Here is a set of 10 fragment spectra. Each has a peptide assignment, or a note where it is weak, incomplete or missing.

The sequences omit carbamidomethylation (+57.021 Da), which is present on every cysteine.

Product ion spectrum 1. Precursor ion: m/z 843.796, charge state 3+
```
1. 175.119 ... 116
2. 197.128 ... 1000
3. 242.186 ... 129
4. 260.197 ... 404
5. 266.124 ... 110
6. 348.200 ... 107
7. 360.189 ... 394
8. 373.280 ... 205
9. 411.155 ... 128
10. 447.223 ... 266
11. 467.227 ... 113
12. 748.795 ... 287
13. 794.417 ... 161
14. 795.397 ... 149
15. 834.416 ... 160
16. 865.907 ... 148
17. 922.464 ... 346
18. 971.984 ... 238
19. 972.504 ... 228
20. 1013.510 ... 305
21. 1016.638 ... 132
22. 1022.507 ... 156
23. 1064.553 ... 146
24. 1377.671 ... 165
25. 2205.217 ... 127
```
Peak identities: b2 = 197.128 | y2-18 = 242.186 | y2 = 260.197 | internal HQ = 266.124 | internal PLH = 348.200 | b3 = 360.189 | y3 = 373.280 | b4 = 447.223 | b7 = 794.417 | b16^2+ = 865.907 | b8 = 922.464 | b18^2+ = 971.984 | b19-18^2+ = 1013.510 | b19^2+ = 1022.507 | b10 = 1064.553 | b13 = 1377.671
Best match: (+26)-LGYSPLHQAAQQGHTDIVTLLLK
Match probability: 90%
Runners-up: none found
Modified residues: an acetaldehyde adduct on the N-terminus

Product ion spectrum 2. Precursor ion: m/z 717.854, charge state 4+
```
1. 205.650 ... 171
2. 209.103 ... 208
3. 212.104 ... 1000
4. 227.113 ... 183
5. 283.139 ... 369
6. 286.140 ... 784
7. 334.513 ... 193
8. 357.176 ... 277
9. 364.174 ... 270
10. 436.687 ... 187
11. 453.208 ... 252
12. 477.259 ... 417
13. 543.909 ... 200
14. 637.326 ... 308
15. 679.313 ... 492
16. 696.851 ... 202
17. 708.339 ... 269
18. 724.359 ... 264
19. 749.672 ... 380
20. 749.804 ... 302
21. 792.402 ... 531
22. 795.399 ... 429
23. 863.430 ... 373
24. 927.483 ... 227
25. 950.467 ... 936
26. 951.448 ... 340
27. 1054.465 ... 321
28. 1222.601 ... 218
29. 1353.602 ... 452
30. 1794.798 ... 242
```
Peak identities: y2-18 = 209.103 | internal PN = 212.104 | y2 = 227.113 | internal PNA = 283.139 | b3 = 286.140 | b4 = 357.176 | y3 = 364.174 | internal SDLH = 453.208 | y4 = 477.259 | y6 = 679.313 | b14^2+ = 696.851 | y7 = 792.402 | y8 = 863.430 | y9 = 950.467 | b19-17^2+ = 951.448
Best match: VADALTNAVAHVDDMPNALSALSDLHAH
Match probability: 90%
Runners-up: none found
Modified residues: none
Molecular formula: C122H194N36O42S
Termini: one end was not made by the enzyme

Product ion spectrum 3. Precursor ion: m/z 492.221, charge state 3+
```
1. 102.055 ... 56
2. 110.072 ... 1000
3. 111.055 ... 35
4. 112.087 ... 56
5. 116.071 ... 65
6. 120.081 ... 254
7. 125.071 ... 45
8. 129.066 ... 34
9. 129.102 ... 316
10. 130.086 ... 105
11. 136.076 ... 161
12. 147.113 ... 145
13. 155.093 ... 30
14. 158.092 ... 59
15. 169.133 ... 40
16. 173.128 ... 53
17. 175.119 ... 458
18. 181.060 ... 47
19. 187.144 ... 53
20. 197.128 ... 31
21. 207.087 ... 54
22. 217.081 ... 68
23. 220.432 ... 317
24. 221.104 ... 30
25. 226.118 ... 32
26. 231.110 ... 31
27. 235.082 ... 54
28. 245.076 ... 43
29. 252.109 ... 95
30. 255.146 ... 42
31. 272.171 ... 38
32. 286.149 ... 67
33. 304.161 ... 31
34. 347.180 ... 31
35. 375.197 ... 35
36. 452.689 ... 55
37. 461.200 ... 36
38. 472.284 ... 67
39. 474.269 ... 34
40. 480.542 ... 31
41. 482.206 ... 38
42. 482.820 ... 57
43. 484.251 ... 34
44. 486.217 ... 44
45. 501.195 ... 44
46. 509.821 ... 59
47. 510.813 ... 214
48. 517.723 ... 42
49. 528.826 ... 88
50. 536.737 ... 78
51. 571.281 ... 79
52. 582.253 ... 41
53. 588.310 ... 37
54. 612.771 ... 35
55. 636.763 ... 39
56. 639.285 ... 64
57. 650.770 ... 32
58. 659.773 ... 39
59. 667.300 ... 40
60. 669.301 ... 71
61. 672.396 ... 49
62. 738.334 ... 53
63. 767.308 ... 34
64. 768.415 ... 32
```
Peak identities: imm. E = 102.055 | imm. H = 110.072 | imm. R-17 = 112.087 | imm. F = 120.081 | y1-17 = 158.092 | y1 = 175.119 | b2-17 = 235.082 | b2 = 252.109 | y2-18 = 286.149 | y2 = 304.161 | b3-18 = 347.180 | y3 = 375.197 | y4 = 474.269 | precursor-18^3+ = 486.217 | b8^2+ = 501.195 | y5-17 = 571.281 | y5 = 588.310 | b11^2+ = 650.770 | y11^2+ = 669.301
Best match: HNLEHAFNVAER with a calcium ion in place of two protons (+37.947 Da); the site is not settled
Match probability: 90%
Runners-up: none found

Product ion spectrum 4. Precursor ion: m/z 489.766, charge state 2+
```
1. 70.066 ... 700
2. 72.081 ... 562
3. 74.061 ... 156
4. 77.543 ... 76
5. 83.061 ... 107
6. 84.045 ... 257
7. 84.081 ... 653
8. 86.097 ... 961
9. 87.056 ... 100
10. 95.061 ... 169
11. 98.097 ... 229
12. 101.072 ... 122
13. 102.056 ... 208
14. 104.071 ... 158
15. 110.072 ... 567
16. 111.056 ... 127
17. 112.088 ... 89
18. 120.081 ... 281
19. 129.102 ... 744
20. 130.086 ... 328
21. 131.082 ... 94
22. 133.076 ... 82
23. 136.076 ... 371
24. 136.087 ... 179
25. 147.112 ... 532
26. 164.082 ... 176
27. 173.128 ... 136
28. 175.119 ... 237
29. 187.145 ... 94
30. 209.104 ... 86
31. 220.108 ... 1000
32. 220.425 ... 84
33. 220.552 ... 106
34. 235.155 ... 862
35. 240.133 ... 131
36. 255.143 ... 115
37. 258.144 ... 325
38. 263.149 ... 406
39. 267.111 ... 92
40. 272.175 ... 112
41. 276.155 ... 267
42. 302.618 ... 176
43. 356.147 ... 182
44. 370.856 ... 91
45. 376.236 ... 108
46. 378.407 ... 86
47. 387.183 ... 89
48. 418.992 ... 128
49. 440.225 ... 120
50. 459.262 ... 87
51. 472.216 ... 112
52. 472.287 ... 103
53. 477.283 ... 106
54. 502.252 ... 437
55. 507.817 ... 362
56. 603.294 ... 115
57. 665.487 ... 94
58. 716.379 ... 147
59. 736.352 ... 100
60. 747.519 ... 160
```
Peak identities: imm. P = 70.066 | imm. V = 72.081 | imm. T = 74.061 | imm. E-18 = 84.045 | imm. K-17 = 84.081 | imm. L/I = 86.097 | a1 = 98.097 | imm. E = 102.056 | imm. H = 110.072 | y1-18 = 129.102 | y1-17 = 130.086 | y1 = 147.112 | a2 = 235.155 | y2-18 = 258.144 | b2 = 263.149 | y2 = 276.155 | internal PEE = 356.147 | b3 = 376.236 | y3-18 = 387.183 | b4 = 477.283 | y4 = 502.252 | y5 = 603.294 | y6 = 716.379
Best match: (+26)-VHLTPEEK
Match probability: 85%
Runners-up: anything else (confidence 15%)
Modified residues: an acetaldehyde adduct on the N-terminus

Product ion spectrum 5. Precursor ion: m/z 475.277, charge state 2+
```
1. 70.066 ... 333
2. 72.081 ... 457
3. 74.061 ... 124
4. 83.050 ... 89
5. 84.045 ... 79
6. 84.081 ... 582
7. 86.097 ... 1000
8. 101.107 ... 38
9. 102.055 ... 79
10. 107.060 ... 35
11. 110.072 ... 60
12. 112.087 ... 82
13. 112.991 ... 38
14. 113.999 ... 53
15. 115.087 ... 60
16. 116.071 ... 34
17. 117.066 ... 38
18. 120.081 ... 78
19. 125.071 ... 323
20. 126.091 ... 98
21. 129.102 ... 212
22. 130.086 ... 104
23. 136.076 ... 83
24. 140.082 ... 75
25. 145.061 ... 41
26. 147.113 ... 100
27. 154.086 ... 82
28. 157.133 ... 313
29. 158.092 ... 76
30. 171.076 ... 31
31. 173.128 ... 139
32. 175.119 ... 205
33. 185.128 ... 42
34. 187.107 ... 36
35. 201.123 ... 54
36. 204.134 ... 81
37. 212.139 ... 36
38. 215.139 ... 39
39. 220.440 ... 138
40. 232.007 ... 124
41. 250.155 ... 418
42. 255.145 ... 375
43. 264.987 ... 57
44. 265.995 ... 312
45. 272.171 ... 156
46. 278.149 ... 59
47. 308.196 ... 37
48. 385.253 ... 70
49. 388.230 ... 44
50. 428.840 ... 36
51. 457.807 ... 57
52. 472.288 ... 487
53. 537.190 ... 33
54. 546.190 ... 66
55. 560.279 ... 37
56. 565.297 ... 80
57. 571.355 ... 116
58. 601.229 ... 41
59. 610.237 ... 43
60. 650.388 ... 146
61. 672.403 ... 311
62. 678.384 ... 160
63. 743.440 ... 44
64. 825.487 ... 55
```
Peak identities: none
Best match: unknown

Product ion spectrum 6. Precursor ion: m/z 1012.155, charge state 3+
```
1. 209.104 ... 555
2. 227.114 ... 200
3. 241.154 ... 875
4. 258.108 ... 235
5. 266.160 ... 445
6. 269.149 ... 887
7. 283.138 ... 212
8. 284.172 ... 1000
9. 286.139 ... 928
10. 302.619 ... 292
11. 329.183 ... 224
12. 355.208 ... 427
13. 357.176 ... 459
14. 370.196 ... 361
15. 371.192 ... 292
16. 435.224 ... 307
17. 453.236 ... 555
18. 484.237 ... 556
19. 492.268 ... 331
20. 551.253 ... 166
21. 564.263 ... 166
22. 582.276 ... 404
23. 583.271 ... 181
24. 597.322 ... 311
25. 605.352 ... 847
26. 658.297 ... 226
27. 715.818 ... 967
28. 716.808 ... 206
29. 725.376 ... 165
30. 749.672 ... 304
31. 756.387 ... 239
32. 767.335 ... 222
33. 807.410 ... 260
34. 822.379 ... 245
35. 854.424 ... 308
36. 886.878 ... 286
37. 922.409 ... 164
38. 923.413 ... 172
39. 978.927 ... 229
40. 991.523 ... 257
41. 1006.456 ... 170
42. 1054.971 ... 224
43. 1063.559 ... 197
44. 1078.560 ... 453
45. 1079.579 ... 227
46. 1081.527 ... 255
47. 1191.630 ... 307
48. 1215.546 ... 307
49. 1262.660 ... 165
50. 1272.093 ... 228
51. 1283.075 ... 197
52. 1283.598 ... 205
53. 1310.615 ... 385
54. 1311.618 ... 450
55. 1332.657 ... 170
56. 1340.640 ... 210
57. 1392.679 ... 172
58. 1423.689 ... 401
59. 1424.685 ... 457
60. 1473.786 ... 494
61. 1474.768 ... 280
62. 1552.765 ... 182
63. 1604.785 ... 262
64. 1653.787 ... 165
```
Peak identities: internal AH = 209.104 | internal ADA = 258.108 | y2-18 = 266.160 | internal PNA = 283.138 | y2 = 284.172 | b3 = 286.139 | a4 = 329.183 | y3 = 355.208 | b4 = 357.176 | internal ADAL = 371.192 | y4 = 492.268 | y5 = 605.352 | b13^2+ = 658.297 | b14^2+ = 715.818 | b8 = 756.387 | y7 = 807.410 | b17^2+ = 886.878 | b18^2+ = 922.409 | y9 = 991.523 | y19^2+ = 1054.971 | b11 = 1063.559 | y10 = 1078.560 | y11 = 1191.630 | b24^2+ = 1215.546 | y12 = 1262.660 | b25^2+ = 1272.093 | y24^2+ = 1283.075 | b26^2+ = 1340.640 | y27-18^2+ = 1423.689 | y14 = 1473.786
Best match: VADALTNAVAHVDDMPNALSALSDLHAHK with a potassium ion in place of a proton (+37.956 Da); the site is not settled
Match probability: 90%
Runners-up: none found

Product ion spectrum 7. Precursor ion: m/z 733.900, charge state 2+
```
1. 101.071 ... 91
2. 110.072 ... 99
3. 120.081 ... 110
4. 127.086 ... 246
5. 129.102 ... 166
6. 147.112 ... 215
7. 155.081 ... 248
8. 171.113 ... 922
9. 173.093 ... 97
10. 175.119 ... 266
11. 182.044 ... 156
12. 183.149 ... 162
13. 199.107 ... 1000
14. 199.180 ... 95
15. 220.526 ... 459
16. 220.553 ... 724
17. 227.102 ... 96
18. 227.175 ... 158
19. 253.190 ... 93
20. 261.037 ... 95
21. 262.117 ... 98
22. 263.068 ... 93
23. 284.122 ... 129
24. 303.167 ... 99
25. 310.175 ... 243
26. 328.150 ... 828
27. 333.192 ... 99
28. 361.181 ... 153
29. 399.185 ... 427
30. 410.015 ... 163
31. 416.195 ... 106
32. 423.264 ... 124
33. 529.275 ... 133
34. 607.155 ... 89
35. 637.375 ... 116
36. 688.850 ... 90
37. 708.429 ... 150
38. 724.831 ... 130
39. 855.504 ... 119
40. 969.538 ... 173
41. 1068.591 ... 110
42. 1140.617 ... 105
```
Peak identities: imm. F = 120.081 | y1-18 = 129.102 | y1 = 147.112 | internal AT-18 = 155.081 | a2 = 171.113 | internal AT = 173.093 | b2 = 199.107 | internal LL-28 = 199.180 | internal LL = 227.175 | internal NF = 262.117 | y2 = 310.175 | b3 = 328.150 | b4 = 399.185 | y3 = 423.264 | y6 = 708.429 | y7 = 855.504 | y8 = 969.538 | y9 = 1068.591
Best match: (+26)-TAEAVNFATLLYK
Match probability: 85%
Runners-up: anything else (confidence 15%)
Modified residues: an acetaldehyde adduct on the N-terminus

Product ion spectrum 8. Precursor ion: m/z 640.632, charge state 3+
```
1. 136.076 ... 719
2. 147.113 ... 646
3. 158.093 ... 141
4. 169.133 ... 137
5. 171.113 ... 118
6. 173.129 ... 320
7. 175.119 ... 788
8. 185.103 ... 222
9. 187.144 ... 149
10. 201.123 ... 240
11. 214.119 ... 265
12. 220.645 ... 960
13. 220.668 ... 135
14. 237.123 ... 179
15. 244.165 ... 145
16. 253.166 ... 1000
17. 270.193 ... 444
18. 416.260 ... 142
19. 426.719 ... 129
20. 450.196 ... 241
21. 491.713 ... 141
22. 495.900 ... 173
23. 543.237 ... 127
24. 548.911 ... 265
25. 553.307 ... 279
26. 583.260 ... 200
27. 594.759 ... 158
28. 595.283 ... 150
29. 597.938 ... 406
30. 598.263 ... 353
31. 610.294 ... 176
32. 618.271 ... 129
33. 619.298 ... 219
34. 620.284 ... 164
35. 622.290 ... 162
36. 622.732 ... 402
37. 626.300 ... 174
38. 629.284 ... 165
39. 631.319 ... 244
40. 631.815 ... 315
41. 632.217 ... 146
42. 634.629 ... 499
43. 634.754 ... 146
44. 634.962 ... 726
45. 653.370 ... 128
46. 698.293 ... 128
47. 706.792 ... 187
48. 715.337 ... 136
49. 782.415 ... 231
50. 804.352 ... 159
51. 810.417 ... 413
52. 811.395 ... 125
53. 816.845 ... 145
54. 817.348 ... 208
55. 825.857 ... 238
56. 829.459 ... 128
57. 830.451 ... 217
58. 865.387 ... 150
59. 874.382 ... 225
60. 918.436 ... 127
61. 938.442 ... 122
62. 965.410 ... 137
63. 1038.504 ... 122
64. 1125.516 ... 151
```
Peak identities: none
Best match: not identified

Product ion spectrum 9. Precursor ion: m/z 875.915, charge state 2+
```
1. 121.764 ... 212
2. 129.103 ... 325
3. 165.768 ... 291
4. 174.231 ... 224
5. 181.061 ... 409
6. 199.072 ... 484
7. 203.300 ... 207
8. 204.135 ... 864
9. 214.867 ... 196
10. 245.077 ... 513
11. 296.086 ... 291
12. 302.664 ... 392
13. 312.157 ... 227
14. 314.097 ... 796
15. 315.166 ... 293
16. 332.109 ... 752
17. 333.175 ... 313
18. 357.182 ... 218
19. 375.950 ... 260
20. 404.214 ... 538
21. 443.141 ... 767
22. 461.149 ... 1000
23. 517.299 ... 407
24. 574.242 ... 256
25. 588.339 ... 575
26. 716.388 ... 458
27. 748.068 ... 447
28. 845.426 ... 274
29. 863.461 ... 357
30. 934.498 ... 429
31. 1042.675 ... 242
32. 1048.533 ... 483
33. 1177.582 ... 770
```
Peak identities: y1-18 = 129.103 | b2-18 = 199.072 | y2 = 204.135 | internal DE = 245.077 | b3-18 = 314.097 | y3-18 = 315.166 | b3 = 332.109 | y3 = 333.175 | y4 = 404.214 | b4-18 = 443.141 | b4 = 461.149 | y5 = 517.299 | b5 = 574.242 | y6 = 588.339 | y7 = 716.388 | y8 = 863.461 | y9 = 934.498 | y10 = 1048.533 | y11 = 1177.582
Best match: (ac)-SSDEIENAFQALAEGK
Match probability: 90%
Runners-up: none found
Modified residues: acetylation on the N-terminus
Molecular formula: C74H115N19O30

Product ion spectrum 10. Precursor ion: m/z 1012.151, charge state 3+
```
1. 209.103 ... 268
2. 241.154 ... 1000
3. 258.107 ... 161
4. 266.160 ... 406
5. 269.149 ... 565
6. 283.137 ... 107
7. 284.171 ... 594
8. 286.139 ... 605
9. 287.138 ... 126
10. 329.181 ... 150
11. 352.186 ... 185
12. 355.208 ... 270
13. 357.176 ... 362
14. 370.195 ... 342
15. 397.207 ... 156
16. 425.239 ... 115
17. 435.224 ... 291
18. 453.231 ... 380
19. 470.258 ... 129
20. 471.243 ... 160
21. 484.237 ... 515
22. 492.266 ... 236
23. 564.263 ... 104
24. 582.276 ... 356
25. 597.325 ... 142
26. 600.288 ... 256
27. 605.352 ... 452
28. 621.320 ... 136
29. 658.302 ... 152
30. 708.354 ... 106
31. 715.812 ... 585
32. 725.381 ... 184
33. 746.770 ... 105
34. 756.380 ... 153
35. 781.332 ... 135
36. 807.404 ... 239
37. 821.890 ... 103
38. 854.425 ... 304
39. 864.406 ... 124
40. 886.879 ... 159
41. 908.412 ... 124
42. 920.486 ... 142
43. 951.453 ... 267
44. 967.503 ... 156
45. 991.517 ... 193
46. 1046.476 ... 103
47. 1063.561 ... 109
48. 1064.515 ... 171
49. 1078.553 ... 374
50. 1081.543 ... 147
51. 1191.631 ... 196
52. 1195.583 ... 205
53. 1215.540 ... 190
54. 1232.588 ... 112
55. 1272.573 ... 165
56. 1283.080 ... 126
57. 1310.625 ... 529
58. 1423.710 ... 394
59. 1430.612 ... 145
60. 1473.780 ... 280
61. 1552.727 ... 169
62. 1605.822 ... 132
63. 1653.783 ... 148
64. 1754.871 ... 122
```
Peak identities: internal ADA = 258.107 | y2-18 = 266.160 | internal PNA = 283.137 | y2 = 284.171 | b3 = 286.139 | a4 = 329.181 | y6-17^2+ = 352.186 | y3 = 355.208 | b4 = 357.176 | b5 = 470.258 | y4 = 492.266 | y5 = 605.352 | b14^2+ = 715.812 | b8 = 756.380 | b15^2+ = 781.332 | y7 = 807.404 | b17^2+ = 886.879 | y8 = 920.486 | y9 = 991.517 | y19-17^2+ = 1046.476 | b11 = 1063.561 | y10 = 1078.553 | y11 = 1191.631 | b24^2+ = 1215.540 | y23^2+ = 1232.588 | y24^2+ = 1283.080 | b14 = 1430.612 | y14 = 1473.780
Best match: VADALTNAVAHVDDMPNALSALSDLHAHK + a calcium ion in place of two protons (+37.947 Da) (site open)
Match probability: 90%
Runners-up: none found

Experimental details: Protease: trypsin. MS instrument: Q Exactive HF | fragmentation: HCD.